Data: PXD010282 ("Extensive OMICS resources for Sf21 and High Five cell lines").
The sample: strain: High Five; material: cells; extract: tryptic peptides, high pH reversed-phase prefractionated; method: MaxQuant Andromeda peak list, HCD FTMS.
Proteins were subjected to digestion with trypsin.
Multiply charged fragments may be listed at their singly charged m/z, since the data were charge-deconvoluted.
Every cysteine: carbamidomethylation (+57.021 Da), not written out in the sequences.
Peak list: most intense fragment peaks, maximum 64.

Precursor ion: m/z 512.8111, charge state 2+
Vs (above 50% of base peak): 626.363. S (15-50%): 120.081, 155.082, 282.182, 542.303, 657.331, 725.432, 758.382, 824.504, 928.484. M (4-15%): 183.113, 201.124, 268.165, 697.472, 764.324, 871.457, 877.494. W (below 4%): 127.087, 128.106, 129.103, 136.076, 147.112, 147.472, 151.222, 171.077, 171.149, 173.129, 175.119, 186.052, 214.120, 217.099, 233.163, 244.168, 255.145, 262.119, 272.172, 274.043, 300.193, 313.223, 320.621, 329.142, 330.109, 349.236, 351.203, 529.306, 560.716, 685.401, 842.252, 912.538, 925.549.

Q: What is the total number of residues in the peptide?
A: Residues: 10.

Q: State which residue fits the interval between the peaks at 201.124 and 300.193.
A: The gap equals 99.069 and corresponds to valine (V), which has a residue mass of 99.068.

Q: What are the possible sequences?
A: VTVVPSGPLR (confidence 95%)

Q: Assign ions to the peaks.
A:
127.087  int(GP-CO)
155.082  int(GP)
173.129  a2+
175.119  y1+
183.113  b2-H2O+
201.124  b2+
268.165  int(GPL)
282.182  b3-H2O+
300.193  b3+
529.306  y5+
626.363  y6+
725.432  y7+
824.504  y8+
925.549  y9+

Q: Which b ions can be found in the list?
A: b2 and b3.